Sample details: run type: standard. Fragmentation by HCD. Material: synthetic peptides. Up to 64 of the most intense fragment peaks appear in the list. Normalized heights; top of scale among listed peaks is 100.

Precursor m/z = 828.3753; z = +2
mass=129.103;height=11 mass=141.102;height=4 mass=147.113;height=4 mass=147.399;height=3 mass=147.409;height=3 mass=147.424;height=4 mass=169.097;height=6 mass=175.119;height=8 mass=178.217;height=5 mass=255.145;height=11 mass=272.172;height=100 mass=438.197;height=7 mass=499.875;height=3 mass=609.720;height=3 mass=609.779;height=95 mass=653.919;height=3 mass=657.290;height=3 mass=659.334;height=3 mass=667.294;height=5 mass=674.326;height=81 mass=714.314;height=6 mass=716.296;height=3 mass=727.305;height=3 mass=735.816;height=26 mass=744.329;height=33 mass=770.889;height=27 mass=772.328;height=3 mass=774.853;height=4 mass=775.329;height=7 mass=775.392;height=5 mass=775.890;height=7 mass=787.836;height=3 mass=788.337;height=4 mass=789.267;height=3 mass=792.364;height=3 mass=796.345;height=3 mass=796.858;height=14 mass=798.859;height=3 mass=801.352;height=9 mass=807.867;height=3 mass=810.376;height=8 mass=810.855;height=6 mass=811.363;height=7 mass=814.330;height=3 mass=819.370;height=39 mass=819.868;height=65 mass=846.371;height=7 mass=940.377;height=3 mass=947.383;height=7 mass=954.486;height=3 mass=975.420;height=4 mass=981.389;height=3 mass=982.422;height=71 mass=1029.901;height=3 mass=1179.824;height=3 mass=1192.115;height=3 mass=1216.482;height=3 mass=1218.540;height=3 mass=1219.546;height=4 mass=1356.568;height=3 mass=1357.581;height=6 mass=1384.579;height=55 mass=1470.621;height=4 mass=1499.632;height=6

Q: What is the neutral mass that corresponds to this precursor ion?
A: 1654.736 Da, the result of (m/z minus 1.00728) times 2.

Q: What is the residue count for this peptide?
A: Peptide length = 15 residues.

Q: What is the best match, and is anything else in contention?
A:
- PAPGDSREGDWSEPR 0.99

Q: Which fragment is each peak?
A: 272.172 [y2], 609.779 [y10++], 674.326 [y5], 982.422 [b10], 819.868 [parent-NH3++], 1384.579 [b13], 819.370 [parent-H2O++], 744.329 [y13++], 735.816 [y13-NH3++], 255.145 [y2-NH3], 810.376 [b8], 175.119 [y1], 846.371 [y7], 438.197 [b5], 169.097 [b2], 667.294 [y11++], 975.420 [y8], 1470.621 [y13-NH3], 1219.546 [y10 13C], 141.102 [a2], 1218.540 [y10], 792.364 [b8-H2O], 772.328 [y6-NH3]

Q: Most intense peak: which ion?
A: Ion y2 is the peak at m/z 272.172: the last 2 residues (PR), charge 1+.

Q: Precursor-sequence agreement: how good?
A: Referenced to the computed m/z of 828.3741, the error is +1.5 ppm.

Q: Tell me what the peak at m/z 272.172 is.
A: You are looking at y2 at m/z 272.172, which corresponds to the last 2 residues (PR), charge 1+.

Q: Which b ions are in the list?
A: b2, b5, b8, b10 and b13.